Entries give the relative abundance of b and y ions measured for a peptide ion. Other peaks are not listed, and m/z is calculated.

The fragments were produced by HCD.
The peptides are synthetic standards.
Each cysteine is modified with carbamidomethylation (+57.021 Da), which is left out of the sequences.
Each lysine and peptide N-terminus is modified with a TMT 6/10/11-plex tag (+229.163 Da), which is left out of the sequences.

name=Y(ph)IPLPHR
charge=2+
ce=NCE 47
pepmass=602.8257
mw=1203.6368
|| m/z (Th) || Abundance || ion ||
|| 175.119 || 100 || y1+ ||
|| 312.178 || 6 || y2+ ||
|| 409.231 || 38 || y3+ ||
|| 473.200 || 72 || b1+ ||
|| 586.284 || 65 || b2+ ||
|| 619.367 || 16 || y5+ ||
|| 683.337 || 7 || b3+ ||
|| 796.421 || 10 || b4+ ||
END

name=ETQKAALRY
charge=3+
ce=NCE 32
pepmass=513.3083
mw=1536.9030
|| m/z (Th) || Abundance || ion ||
|| 182.081 || 9 || y1+ ||
|| 338.182 || 3 || y2+ ||
|| 359.213 || 11 || b1+ ||
|| 460.260 || 5 || b2+ ||
|| 473.292 || 30 || b4++ ||
|| 475.803 || 4 || y6++ ||
|| 508.811 || 55 || b5++ ||
|| 522.303 || 5 || y4+ ||
|| 539.832 || 7 || y7++ ||
|| 544.329 || 100 || b6++ ||
|| 588.319 || 3 || b3+ ||
|| 590.356 || 29 || y8++ ||
|| 593.341 || 8 || y5+ ||
|| 600.871 || 64 || b7++ ||
END

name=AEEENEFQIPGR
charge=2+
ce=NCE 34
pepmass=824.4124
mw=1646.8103
|| m/z (Th) || Abundance || ion ||
|| 175.119 || 27 || y1+ ||
|| 232.140 || 4 || y2+ ||
|| 301.207 || 36 || b1+ ||
|| 329.193 || 100 || y3+ ||
|| 430.250 || 36 || b2+ ||
|| 442.277 || 18 || y4+ ||
|| 559.292 || 26 || b3+ ||
|| 570.336 || 9 || y5+ ||
|| 688.335 || 30 || b4+ ||
|| 717.404 || 38 || y6+ ||
|| 802.378 || 23 || b5+ ||
|| 846.447 || 6 || y7+ ||
|| 931.421 || 64 || b6+ ||
|| 960.490 || 20 || y8+ ||
|| 1078.489 || 30 || b7+ ||
|| 1089.532 || 20 || y9+ ||
|| 1206.548 || 57 || b8+ ||
|| 1218.575 || 24 || y10+ ||
|| 1319.632 || 32 || b9+ ||
|| 1347.618 || 15 || y11+ ||
END